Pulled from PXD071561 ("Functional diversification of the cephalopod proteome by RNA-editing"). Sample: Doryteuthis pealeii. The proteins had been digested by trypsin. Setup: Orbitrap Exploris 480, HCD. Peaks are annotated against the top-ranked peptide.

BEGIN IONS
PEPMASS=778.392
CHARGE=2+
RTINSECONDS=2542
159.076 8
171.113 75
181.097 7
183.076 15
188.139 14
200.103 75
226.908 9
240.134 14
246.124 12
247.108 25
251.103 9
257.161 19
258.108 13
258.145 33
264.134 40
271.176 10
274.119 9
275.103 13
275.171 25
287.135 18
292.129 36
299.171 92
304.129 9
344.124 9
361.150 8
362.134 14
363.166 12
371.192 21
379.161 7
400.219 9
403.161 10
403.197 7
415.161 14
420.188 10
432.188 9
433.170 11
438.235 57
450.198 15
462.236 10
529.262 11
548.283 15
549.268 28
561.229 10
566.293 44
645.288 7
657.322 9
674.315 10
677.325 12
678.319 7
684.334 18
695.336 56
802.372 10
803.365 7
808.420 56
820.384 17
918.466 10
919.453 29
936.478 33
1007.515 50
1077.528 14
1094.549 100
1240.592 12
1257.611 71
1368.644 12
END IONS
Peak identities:
275.171: y2
438.235: y3
566.293: y4
695.336: y5
808.420: y6
936.478: y7
1007.515: y8
1094.549: y9
1257.611: y10
171.113: b2
299.171: b3
462.236: b4
549.268: b5
257.161: y2-H2O
258.145: y2-NH3
548.283: y4-H2O
677.325: y5-H2O
918.466: y7-H2O
919.453: y7-NH3
1077.528: y9-NH3
1240.592: y10-NH3
1368.644: y11-NH3
684.334: y11-H2O++
271.176: a3
159.076: internal SA
200.103: internal AQ
251.103: internal YS
258.108: internal EQ
264.134: internal QY-CO
287.135: internal SAQ
292.129: internal QY
361.150: internal QYS-H2O
363.166: internal AQY
371.192: internal QLE
379.161: internal QYS
400.219: internal SAQL
420.188: internal QYQ
450.198: internal AQYS
First choice: VAQYSAQLEQYQK [secure, 99%]
Calculated mass: 1554.7678 Da | Intensity explained: 80% | Bonds covered: 10 of 12 | Precursor neutral mass: 1554.769 Da | Order taken from the database: V1-A2, Q12-K13